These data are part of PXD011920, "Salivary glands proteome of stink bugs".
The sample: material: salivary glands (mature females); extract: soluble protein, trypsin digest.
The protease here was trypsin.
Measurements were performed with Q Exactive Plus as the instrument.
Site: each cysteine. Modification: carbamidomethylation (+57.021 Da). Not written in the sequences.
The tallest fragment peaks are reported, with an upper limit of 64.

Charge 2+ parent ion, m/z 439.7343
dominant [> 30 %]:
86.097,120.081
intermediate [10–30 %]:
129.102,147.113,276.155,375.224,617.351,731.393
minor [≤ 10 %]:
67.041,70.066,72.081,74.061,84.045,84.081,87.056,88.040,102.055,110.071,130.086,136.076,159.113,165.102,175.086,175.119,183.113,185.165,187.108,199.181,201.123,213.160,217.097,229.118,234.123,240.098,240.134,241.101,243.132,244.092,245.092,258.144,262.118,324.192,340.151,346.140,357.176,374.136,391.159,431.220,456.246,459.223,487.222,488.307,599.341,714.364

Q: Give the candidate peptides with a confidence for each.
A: FNELVEK - confident, 99%

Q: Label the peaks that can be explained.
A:
72.081 → Imm-V
84.045 → Imm-E-H2O
84.081 → Imm-K-NH3
86.097 → Imm-L/I
87.056 → Imm-N
102.055 → Imm-E
120.081 → Imm-F
129.102 → y(1)-H2O
130.086 → y(1)-NH3
147.113 → y(1)
185.165 → LV-CO internal
201.123 → VE-CO internal
213.160 → LV internal
229.118 → VE internal
234.123 → a(2)
243.132 → EL internal
244.092 → NE internal
245.092 → b(2)-NH3
258.144 → y(2)-H2O
262.118 → b(2)
276.155 → y(2)
357.176 → NEL internal
374.136 → b(3)-NH3
375.224 → y(3)
391.159 → b(3)
431.220 → p-NH3(2+)
456.246 → NELV internal
487.222 → b(4)-NH3
488.307 → y(4)
599.341 → y(5)-H2O
617.351 → y(5)
714.364 → y(6)-NH3
731.393 → y(6)